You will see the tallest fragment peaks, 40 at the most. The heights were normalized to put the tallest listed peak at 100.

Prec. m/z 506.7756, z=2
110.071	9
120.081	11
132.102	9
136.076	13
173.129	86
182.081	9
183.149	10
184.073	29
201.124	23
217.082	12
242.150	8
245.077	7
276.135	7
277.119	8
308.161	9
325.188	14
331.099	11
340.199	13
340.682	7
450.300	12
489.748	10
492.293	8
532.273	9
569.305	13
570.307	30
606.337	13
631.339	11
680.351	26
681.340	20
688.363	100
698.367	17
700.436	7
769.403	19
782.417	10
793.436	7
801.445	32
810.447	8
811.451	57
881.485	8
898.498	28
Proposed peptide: NPLGVDREL, secure
Formula: C43H73N13O15 | Calculated mass: 1011.5349 Da | Cleavages seen: 6 of 8 | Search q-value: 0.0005 | Protein: Argininosuccinate lyase (ASL, P04424) | Position in protein: 207-215 | Species: Homo sapiens | Observed mass: 1011.537 Da | Order not shown by the fragments: D6-E8
Ions assigned: 688.363 = y6 | 801.445 = y7 | 898.498 = y8 | 325.188 = b3 | 631.339 = y5 | 532.273 = y4 | 308.161 = b3-NH3 | 132.102 = y1 | 881.485 = y8-NH3

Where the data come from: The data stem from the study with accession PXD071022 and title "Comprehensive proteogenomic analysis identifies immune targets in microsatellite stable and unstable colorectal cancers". The sample comes from Homo sapiens. The sample: material: primary tumor tissue (rectum); clinical group: rectum adenocarcinoma; extract: HLA class I peptides (W6/32 immunoprecipitation). No protease step here; the peptides were measured undigested. Instrument: Orbitrap Ascend.